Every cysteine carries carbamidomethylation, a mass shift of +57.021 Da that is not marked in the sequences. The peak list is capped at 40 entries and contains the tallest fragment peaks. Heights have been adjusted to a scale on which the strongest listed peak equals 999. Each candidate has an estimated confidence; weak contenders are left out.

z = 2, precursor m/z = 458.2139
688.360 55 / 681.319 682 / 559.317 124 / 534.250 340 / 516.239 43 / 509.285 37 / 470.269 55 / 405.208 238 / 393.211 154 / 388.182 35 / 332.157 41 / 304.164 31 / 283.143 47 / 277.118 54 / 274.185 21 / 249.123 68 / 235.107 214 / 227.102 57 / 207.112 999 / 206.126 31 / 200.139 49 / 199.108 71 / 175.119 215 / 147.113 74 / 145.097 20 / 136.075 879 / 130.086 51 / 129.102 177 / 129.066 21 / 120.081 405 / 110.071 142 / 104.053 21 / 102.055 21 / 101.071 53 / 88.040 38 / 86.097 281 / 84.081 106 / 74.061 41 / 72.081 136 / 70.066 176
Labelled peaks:
175.12 y1
304.16 y2
405.21 y3
534.25 y4
681.32 y5
235.11 b2
388.18 y3-NH3
516.24 y4-H2O
332.16 y5-H2O^2
207.11 a2
249.12 int(FE-CO)
277.12 int(FE)
74.06 immonium T
102.06 immonium E
120.08 immonium F
136.08 immonium Y
Ranking:
- AYFETER (confidence 0.99)
Mods: none
Molecular formula: C41H58N10O14
Calculated mass: 914.4134 Da
Mass error: -0.2 ppm
Cleavages seen: 5 of 6
Neutral mass: 914.413 Da
Order taken from the database: A1-Y2

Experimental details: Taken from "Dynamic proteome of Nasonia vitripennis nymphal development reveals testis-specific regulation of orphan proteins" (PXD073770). This one is from Nasonia vitripennis. The protease here was trypsin. Spectra from Q Exactive HF.